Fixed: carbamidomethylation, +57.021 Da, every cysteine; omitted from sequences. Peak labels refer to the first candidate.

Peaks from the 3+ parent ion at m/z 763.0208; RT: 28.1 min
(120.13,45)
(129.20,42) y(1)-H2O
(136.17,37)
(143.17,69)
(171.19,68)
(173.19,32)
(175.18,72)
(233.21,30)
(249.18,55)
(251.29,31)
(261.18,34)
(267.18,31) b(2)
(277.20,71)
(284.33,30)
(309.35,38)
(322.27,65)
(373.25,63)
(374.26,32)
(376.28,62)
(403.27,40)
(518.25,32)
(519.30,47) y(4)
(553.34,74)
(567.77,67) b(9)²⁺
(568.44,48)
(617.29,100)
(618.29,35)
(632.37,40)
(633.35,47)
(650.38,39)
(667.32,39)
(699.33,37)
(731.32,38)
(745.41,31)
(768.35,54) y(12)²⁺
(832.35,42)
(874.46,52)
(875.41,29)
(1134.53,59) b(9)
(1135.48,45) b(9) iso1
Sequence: HEEEQVERPDEDKM(ox)LMQK
Match probability: 0.30
Could also be: HEEEQVERPDEDKMLM(ox)QK, 0.30; another sequence or form, 0.40
These differ only in where the modification sits.

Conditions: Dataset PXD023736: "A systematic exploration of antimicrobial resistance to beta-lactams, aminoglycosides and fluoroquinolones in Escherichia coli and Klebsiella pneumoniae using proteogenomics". Source species: Escherichia coli. Experimental condition: material: cell pellet; medium: Mueller-Hinton II broth; time: overnight culture. For digestion, trypsin was used. Recorded with HCD fragmentation (instrument: Orbitrap Fusion Lumos). Fragment m/z values are accurate only to about 0.5.